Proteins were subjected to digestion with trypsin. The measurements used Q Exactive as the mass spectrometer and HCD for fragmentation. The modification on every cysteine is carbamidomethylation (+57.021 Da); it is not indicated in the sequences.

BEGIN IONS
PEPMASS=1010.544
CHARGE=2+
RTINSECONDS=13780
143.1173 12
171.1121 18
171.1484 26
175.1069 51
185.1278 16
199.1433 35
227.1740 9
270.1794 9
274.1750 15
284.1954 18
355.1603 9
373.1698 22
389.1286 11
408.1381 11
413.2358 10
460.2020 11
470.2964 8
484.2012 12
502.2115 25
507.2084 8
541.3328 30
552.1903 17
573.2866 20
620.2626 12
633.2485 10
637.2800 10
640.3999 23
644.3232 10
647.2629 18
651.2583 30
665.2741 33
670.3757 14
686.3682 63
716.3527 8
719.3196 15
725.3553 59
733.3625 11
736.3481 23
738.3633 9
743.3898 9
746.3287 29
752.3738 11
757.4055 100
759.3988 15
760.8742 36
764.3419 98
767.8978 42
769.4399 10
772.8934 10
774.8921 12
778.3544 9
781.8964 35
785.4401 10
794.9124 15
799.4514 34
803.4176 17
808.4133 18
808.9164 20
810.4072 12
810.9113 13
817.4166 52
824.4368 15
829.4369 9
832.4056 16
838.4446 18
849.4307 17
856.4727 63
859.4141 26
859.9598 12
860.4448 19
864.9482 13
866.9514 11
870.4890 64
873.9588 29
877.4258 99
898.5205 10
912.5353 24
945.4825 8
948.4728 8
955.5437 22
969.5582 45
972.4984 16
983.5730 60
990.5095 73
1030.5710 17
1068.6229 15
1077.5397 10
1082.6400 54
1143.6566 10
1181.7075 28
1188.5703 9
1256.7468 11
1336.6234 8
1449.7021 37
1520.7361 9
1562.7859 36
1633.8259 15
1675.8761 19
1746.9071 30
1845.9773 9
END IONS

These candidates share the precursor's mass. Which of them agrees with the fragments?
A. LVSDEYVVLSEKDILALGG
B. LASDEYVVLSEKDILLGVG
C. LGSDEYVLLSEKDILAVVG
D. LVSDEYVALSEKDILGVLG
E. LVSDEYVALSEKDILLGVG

Final answer: C, LGSDEYVLLSEKDILAVVG. A count of matched b and y ions gives 0 for A, 15 for B, 22 for C, 12 for D and 13 for E.

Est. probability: 99%
Peaks accounted for:
* 877.4258 = b8
* 764.3419 = b7
* 990.5095 = b9
* 725.3553 = b13(2+)
* 175.1069 = y2
* 1449.7021 = b13
* 1562.7859 = b14
* 781.8964 = b14(2+)
* 665.2741 = b6
* 1746.9071 = b16
* 873.9588 = b16(2+)
* 746.3287 = b7-18
* 859.4141 = b8-18
* 502.2115 = b5
* 736.3481 = a7
* 373.1698 = b4
* 1675.8761 = b15
* 171.1121 = b2
* 838.4446 = b15(2+)
* 284.1954 = internal LAV
* 647.2629 = b6-18
* 1030.5710 = y10
* 849.4307 = a8
* 972.4984 = b9-18
* 274.1750 = y3
* 864.9482 = b16-18(2+)
* 484.2012 = b5-18
* 143.1173 = a2
* 389.1286 = internal GSDE
* 408.1381 = internal DEY
* 460.2020 = internal SEKD
* 1256.7468 = y12
* 637.2800 = a6
* 1077.5397 = b10
* 1143.6566 = y11
* 413.2358 = internal DILA
* 772.8934 = b14-18(2+)
* 1188.5703 = b11-18
* 355.1603 = b4-18
* 1845.9773 = b17
* 270.1794 = internal AVV
* 829.4369 = b15-18(2+)
* 507.2084 = internal DEYV
* 470.2964 = internal KDIL
* 716.3527 = b13-18(2+)
* 945.4825 = y18-17(2+)